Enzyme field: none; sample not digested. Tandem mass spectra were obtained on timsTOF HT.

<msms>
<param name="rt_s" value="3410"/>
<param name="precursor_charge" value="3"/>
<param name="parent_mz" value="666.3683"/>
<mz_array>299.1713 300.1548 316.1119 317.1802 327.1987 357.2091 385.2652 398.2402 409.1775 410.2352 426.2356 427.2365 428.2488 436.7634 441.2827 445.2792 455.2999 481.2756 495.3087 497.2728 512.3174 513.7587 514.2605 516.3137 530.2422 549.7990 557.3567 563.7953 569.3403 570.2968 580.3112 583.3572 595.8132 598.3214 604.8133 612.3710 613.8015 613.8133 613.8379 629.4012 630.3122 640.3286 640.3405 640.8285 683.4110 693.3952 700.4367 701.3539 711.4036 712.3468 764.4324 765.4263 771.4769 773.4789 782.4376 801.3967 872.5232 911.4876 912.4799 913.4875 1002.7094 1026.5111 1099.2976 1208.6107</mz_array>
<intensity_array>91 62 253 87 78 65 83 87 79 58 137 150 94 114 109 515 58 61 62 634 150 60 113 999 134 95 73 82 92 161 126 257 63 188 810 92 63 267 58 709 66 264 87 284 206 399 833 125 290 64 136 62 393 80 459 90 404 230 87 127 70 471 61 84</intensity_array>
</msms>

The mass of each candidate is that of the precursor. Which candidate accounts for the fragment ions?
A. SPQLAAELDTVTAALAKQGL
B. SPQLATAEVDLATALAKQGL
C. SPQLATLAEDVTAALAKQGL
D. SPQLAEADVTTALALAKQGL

C, namely SPQLATLAEDVTAALAKQGL.

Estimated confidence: 0.99
Peak annotations: 299.17 y_3-H2O, 300.15 y_3-NH3, 316.11 internal-AED, 317.18 y_3, 398.24 a_4, 426.24 b_4, 428.25 y_4-NH3, 436.76 y_9^2+, 441.28 internal-LAKQ, 445.28 y_4, 497.27 b_5, 516.31 y_5, 580.31 b_6-H2O, 598.32 b_6, 612.37 y_6-NH3, 629.40 y_6, 683.41 y_7-NH3, 693.40 b_7-H2O, 700.44 y_7, 711.40 b_7, 764.43 b_8-H2O, 765.43 b_8-NH3, 771.48 y_8, 782.44 b_8, 872.52 y_9, 911.49 b_9, 1026.51 b_10, 1208.61 b_12-H2O